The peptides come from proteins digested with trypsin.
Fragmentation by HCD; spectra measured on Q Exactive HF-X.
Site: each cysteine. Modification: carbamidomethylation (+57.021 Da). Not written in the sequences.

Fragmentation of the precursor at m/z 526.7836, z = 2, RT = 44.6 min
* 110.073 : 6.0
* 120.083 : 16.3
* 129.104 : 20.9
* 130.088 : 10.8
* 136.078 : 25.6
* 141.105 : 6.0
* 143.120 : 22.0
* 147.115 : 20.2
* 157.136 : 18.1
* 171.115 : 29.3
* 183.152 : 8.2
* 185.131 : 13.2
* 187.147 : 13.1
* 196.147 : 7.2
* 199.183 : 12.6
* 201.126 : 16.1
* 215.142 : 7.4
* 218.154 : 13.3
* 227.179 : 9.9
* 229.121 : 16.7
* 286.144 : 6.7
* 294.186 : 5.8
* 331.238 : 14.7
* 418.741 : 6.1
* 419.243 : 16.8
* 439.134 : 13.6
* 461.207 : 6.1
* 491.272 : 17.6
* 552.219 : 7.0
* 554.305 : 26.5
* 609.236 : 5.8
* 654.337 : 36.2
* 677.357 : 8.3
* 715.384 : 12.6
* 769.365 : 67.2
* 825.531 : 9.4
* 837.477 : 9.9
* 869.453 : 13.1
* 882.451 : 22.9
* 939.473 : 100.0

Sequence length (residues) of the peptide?
Its length is 9 residues.

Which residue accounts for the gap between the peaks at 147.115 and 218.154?
A gap of 71.039 fits alanine (A), residue mass 71.037.

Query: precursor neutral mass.
(m/z − 1.00728) × 2 = 1051.553 Da.

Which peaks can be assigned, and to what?
- 129.104: y1-H2O
- 130.088: y1-NH3
- 136.078: imm. Y
- 143.120: a2
- 147.115: y1
- 157.136: internal-LA-CO
- 171.115: b2
- 185.131: internal-LA
- 201.126: y2-NH3
- 218.154: y2
- 229.121: internal-ID
- 286.144: internal-GID
- 331.238: y3
- 439.134: internal-DYC
- 491.272: y4
- 552.219: internal-IDYC
- 654.337: y5
- 769.365: y6
- 882.451: y7
- 939.473: y8

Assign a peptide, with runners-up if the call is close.
IGIDYCLAK
Confidence in the match: 0.99

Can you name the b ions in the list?
b2.

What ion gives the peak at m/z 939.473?
The ion y8 gives the peak at m/z 939.473; it corresponds to the last 8 residues (GIDYCLAK), charge 1+.

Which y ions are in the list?
y1, y2, y3, y4, y5, y6, y7 and y8.